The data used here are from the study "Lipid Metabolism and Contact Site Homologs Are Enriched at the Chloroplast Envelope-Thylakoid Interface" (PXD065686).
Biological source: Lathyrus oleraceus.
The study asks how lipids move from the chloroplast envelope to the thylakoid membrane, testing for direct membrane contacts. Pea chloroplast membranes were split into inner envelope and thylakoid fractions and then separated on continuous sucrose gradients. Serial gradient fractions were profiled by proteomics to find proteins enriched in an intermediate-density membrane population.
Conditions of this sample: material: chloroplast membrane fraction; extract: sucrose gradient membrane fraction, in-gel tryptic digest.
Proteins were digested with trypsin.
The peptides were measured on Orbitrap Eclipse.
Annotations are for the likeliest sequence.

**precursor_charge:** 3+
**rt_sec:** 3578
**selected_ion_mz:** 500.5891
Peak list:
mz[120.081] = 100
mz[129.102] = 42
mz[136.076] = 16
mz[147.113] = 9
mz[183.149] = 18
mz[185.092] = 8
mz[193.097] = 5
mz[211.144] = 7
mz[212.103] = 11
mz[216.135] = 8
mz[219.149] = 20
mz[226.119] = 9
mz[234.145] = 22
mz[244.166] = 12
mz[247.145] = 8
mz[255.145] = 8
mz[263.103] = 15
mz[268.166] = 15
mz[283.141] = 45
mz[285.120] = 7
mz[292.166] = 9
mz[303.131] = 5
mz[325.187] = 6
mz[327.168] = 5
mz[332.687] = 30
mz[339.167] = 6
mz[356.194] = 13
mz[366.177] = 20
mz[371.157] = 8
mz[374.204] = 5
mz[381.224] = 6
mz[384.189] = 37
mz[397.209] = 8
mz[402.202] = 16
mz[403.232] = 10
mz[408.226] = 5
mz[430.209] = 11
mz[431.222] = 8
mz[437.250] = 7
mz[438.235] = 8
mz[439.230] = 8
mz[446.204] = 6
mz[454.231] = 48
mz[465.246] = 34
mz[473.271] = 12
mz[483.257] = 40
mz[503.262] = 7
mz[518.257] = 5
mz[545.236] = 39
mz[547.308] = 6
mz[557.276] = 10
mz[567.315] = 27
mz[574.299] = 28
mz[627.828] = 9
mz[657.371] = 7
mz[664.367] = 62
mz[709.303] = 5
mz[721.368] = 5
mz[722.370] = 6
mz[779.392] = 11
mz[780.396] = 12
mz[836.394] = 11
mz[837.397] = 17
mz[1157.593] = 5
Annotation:
m/z 147.113: y1
m/z 234.145: y2
m/z 397.209: y3
m/z 454.231: y4
m/z 567.315: y5
m/z 664.367: y6
m/z 332.687: y6++
m/z 779.392: y7
m/z 292.166: b2
m/z 503.262: b5
m/z 574.299: b6
m/z 721.368: b7
m/z 836.394: b8
m/z 129.102: y1-H2O
m/z 216.135: y2-H2O
m/z 557.276: b6-NH3
m/z 183.149: internal PL-CO
m/z 211.144: internal PL
m/z 212.103: internal PGG
m/z 263.103: internal FD
m/z 268.166: internal PLG
m/z 283.141: internal PGGA
m/z 430.209: internal PGGAF
m/z 545.236: internal PGGAFD
m/z 120.081: F immonium
m/z 136.076: Y immonium
Putative IDs:
  KYPGGAFDPLGYSK, probability 99%
Modified residues: none
Matched intensity: 60%
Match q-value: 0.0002
Measured neutral mass: 1498.745 Da